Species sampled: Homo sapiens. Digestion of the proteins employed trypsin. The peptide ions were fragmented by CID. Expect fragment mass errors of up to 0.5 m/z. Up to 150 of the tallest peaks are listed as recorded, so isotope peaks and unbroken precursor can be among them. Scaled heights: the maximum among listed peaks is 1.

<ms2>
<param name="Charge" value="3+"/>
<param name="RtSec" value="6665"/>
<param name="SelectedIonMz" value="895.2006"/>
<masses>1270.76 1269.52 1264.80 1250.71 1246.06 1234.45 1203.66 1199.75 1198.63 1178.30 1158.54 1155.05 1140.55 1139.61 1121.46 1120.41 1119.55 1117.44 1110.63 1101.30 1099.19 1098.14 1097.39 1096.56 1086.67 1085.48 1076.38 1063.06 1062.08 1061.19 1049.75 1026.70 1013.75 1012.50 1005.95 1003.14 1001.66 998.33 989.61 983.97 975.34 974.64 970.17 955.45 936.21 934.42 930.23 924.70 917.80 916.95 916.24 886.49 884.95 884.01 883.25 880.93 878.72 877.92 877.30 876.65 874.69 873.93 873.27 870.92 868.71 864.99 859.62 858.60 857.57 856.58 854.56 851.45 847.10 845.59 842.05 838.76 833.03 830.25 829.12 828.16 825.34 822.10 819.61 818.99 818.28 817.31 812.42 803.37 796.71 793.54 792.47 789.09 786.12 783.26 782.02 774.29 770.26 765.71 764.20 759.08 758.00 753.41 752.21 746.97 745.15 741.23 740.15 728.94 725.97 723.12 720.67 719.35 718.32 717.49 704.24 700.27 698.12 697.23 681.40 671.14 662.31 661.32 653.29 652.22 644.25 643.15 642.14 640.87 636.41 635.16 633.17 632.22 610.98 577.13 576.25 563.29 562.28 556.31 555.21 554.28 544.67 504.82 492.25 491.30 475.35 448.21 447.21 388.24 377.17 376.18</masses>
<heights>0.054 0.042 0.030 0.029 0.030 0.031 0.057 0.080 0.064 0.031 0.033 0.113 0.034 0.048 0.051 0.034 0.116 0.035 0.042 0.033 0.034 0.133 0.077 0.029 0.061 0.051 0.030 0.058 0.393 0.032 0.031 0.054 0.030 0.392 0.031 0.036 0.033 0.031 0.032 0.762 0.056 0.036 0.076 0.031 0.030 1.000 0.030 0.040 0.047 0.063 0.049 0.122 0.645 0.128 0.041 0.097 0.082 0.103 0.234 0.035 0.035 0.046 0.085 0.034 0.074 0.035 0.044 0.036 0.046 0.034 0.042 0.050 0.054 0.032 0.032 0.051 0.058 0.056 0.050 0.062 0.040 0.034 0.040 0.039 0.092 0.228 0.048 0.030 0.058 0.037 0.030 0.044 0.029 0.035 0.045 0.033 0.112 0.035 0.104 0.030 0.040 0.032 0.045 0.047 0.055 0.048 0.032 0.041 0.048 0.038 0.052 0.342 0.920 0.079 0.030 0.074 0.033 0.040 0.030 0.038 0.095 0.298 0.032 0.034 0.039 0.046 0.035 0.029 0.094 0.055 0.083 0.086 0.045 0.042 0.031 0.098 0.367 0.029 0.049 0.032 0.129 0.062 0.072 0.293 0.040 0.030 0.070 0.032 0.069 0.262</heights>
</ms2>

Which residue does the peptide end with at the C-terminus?
Lysine, written K.

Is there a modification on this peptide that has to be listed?
Yes, it bears a TMT 6/10/11-plex tag on the N-terminus, carbamidomethylation on C7 and a TMT 6/10/11-plex tag on K21.

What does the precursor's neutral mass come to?
Taking the proton mass 1.00728 off the m/z and then multiplying by 3 gives 2682.580 Da.

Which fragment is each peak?
ion	m/z
y(1)	376.18
y(1) isotope	377.17
y(2)	491.30
y(2) isotope	492.25
y(3)	562.28
y(3) isotope	563.29
y(4)	661.32
y(4) isotope	662.31
y(5)	718.32
y(5) isotope	719.35
b(12)++	764.20
b(6)	812.42
y(6)	817.31
y(6) isotope	818.28
b(14)++	884.95
b(15)++	934.42
b(16)++	983.97
b(18)++	1062.08
b(8)	1085.48
b(20)++	1155.05
b(9)	1198.63

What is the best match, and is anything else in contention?
[TMT6plex]-VLLSVAC[Carbamidomethyl]ILAQEQLVVGVADK[TMT6plex], 99%

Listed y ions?
y1, y2, y3, y4, y5 and y6.

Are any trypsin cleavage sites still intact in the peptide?
No missed cleavages.

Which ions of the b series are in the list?
b6, b8, b9, b12, b14, b15, b16, b18 and b20.